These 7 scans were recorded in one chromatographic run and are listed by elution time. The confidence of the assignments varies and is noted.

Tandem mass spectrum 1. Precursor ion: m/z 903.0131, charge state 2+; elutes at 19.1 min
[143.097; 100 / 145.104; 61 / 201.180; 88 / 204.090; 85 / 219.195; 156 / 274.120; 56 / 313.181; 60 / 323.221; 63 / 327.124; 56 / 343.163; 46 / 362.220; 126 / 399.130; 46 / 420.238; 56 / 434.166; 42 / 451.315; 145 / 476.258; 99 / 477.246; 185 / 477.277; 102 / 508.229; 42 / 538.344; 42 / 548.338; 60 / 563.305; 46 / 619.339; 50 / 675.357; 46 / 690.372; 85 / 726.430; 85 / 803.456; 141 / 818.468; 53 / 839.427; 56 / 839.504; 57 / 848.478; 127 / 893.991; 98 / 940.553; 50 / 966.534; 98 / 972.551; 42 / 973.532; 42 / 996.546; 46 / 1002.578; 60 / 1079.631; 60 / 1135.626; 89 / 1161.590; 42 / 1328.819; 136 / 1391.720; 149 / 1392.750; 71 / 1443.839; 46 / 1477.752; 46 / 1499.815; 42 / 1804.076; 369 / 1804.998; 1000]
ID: [+304.2054]-GNN[+0.9840]VLYISTSK[+304.2054]
Assignment confidence: 55%
Also possible: [+304.2054]-GN[+0.9840]NVLYISTSK[+304.2054] (prob. 40%)
Same sequence; the site is what is uncertain.
Ions assigned, taking the likeliest candidate:
451.32 → y1
538.34 → y2
563.31 → a3
690.37 → b4
726.43 → y4
803.46 → b5
839.50 → y5
966.53 → b6
1002.58 → y6

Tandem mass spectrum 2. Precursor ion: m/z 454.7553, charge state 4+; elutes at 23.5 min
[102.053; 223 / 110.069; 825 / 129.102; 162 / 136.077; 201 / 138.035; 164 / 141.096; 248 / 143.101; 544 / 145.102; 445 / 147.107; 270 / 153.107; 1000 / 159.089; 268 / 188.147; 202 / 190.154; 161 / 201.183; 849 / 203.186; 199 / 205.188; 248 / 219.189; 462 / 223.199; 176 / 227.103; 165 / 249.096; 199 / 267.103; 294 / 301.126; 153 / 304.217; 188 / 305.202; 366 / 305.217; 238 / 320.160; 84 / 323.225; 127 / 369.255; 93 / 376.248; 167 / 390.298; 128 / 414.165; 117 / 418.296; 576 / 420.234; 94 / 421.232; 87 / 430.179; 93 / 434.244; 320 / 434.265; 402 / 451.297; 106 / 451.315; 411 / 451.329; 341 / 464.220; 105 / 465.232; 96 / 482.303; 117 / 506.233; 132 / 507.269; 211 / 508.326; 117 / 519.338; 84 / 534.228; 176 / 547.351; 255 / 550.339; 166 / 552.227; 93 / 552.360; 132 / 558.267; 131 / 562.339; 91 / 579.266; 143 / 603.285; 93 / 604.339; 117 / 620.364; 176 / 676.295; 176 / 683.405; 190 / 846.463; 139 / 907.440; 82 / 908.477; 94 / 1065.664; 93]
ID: [+304.2054]-IEGVEHYMTK[+304.2054] isolated at M+1
Assignment confidence: 70%
Also possible: anything else (prob. 30%)
Ions assigned:
102.05 → Imm-E
110.07 → Imm-H
136.08 → Imm-Y
390.30 → a1
418.30 → b1
451.32 → y1
519.34 → a2
552.36 → y2
683.41 → y3
846.46 → y4

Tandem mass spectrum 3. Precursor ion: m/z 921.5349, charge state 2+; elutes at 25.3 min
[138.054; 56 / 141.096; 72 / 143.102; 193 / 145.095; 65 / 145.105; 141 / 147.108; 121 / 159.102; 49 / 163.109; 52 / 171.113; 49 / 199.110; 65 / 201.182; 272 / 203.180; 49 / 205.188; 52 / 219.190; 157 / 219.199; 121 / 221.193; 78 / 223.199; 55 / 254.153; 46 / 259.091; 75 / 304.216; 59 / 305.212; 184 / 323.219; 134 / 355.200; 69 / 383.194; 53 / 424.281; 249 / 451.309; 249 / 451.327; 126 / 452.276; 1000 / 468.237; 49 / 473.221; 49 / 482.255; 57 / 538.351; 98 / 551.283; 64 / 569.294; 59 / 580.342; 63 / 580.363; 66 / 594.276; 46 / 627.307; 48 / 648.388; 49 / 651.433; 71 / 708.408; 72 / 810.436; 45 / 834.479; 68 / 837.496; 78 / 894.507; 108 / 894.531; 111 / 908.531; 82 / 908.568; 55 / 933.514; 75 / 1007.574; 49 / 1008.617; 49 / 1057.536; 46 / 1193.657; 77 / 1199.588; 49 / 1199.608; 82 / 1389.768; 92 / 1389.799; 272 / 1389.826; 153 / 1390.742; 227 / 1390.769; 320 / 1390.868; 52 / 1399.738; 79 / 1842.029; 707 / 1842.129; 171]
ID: [+304.2054]-FPVGEVSLQEK[+304.2054] isolated at M+1
Assignment confidence: 99%
Also possible: none found
Share of listed intensity explained: 34%
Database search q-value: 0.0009
Ions assigned:
305.21 → cleaved tag
424.28 → a1
451.33 → y1
452.28 → b1
482.26 → internal-PVGEV
569.29 → internal-PVGEVS
580.36 → y2
648.39 → b3
708.41 → y3
834.48 → b5
908.53 → y5
933.51 → b6
1193.66 → y8
1389.80 → y10
1390.74 → b10

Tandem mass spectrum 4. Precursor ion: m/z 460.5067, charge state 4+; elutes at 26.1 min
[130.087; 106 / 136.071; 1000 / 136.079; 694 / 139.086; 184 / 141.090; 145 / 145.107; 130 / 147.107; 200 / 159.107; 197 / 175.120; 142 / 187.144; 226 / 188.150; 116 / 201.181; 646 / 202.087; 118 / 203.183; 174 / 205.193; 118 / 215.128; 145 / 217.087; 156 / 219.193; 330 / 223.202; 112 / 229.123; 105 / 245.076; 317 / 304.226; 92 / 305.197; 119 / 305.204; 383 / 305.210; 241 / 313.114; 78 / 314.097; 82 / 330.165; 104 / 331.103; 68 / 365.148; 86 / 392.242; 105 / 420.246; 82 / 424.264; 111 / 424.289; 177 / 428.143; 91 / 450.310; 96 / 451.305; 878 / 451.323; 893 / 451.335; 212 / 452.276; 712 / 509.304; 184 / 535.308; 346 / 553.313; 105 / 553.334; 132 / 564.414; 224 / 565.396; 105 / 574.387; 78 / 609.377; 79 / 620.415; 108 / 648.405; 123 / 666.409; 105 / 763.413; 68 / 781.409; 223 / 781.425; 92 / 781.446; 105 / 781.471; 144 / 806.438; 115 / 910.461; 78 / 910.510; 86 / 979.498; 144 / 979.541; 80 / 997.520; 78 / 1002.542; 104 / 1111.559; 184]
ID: [+304.2054]-FTLDESNYIK[+304.2054] isolated at M+1
Assignment confidence: 90%
Also possible: [+304.2054]-FTLDESN[+0.9840]YIK[+304.2054] (prob. 10%)
Either deamidation, or the instrument picked a heavier isotope.
Share of listed intensity explained: 29%
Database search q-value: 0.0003
Ions assigned, taking the likeliest candidate:
136.08 → Imm-Y
330.17 → internal-TLD
365.15 → internal-SNY
424.29 → a1
451.32 → y1
452.28 → b1
553.33 → b2
564.41 → y2
648.41 → b3-H2O
666.41 → b3
781.45 → b4
979.50 → b6-H2O
997.52 → b6
1111.56 → b7

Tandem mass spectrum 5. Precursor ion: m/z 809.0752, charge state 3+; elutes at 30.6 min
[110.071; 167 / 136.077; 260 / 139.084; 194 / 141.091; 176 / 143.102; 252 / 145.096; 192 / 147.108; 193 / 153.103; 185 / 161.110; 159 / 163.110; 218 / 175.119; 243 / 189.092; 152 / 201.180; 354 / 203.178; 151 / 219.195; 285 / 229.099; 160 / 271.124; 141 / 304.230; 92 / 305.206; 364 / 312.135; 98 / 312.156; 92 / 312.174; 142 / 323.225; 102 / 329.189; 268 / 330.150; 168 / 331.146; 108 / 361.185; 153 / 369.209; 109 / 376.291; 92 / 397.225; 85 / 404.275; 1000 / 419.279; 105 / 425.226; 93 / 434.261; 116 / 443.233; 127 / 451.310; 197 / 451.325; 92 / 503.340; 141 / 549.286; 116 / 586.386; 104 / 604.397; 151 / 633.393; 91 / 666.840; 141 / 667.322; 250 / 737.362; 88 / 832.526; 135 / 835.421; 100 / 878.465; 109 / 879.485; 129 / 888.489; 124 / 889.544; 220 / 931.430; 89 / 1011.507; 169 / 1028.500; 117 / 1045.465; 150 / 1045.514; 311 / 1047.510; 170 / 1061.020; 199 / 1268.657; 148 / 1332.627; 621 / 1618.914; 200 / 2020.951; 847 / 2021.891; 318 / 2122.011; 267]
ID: unknown

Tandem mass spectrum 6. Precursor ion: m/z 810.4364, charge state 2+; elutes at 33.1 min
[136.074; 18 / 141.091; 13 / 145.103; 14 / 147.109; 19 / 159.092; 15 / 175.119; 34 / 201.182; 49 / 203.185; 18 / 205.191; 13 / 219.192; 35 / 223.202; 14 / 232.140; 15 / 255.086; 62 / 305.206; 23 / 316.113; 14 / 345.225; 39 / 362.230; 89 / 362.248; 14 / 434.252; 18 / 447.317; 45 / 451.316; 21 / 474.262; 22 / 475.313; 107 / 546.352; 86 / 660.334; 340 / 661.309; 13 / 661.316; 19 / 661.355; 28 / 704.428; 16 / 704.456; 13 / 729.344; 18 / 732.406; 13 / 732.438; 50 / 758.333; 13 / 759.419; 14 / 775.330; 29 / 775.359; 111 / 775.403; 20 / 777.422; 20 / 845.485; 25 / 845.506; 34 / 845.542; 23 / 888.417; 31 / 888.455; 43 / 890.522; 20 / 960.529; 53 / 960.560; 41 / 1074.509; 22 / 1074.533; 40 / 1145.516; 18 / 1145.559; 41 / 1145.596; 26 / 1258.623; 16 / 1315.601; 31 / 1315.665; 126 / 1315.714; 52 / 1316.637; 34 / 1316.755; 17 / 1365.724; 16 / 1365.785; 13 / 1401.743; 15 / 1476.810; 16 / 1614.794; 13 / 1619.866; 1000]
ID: [+304.2054]-GLAWLN[+0.9840]GEEIGR
Assignment confidence: 99%
Also possible: none found
Share of listed intensity explained: 67%
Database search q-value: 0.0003
Ions assigned:
159.09 → Imm-W
175.12 → y1
232.14 → y2
316.11 → internal-GEE
345.23 → y3
362.23 → b1
447.32 → a2
474.26 → y4
475.31 → b2
546.35 → b3
660.33 → y6
732.44 → b4
758.33 → y7-NH3
775.36 → y7
845.51 → b5
888.46 → y8
960.56 → b6
1074.53 → y9
1145.56 → y10
1258.62 → y11
1619.87 → parent

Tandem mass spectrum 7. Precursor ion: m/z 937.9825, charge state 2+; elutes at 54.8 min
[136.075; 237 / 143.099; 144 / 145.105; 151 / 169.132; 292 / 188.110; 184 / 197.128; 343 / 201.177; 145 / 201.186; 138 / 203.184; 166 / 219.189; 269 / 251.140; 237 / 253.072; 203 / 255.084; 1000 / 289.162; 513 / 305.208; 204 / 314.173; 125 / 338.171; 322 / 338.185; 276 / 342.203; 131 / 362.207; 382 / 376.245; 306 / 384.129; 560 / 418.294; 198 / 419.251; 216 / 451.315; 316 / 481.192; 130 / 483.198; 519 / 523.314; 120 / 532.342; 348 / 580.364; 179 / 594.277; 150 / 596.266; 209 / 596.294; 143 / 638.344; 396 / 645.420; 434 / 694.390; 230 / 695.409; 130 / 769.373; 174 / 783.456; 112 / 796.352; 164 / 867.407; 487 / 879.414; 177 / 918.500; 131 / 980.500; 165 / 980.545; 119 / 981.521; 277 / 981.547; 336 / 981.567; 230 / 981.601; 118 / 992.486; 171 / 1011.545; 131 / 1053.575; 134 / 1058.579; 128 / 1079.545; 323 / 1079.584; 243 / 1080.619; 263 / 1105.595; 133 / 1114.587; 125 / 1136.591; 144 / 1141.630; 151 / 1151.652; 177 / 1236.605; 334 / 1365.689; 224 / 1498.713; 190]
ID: [+304.2054]-AFDMILGISMSDNR isolated at M+1
Assignment confidence: 99%
Also possible: none found
Share of listed intensity explained: 15%
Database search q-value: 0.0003
Ions assigned:
289.16 → y2
376.25 → b1
523.31 → b2
638.34 → b3
769.37 → b4
879.41 → y8
992.49 → y9
1236.61 → y11
1498.71 → y13

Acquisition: Source organism: Arachis hypogaea. Experimental condition: run type: fraction series; material: shell; extract: high-pH reversed-phase peptide fraction; itraq channels: mixed treatment conditions. For digestion, trypsin was used. Spectra were acquired on TripleTOF 5600.